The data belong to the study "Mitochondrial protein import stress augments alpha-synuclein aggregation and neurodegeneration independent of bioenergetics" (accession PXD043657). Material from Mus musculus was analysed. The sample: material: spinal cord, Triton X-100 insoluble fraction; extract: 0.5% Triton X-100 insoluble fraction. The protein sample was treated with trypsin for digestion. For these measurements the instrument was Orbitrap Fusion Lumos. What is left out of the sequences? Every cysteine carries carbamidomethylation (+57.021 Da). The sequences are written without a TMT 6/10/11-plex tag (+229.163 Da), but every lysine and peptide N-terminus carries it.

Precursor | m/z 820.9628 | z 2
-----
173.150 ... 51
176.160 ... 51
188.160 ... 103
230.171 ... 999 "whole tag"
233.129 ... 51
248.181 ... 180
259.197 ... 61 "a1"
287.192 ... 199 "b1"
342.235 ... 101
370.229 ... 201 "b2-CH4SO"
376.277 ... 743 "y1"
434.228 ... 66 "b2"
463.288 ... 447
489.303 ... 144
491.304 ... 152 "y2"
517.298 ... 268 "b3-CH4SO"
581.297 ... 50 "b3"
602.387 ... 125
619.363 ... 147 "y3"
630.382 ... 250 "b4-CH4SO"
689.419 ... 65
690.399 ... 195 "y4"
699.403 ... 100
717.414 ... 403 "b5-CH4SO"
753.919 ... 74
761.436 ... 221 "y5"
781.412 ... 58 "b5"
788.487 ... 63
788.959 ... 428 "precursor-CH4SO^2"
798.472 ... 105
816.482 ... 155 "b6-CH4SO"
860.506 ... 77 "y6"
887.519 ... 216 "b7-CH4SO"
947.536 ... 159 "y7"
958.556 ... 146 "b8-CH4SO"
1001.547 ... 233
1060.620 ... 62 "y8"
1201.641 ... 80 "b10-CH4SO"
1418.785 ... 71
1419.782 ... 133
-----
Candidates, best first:
1. GM[Oxidation]FLSVAAQDK: very strong, 99%
Chemical formula: C67[13C]8H123N15[15N]2O21S; Precursor mass error: +6.2 ppm; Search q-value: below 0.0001; Protein: Sushi domain-containing protein 2 (Susd2, Q9DBX3); Position in protein: 545-555; Protein's organism: Mus musculus; Precursor neutral mass: 1639.911 Da; Order taken from the database: none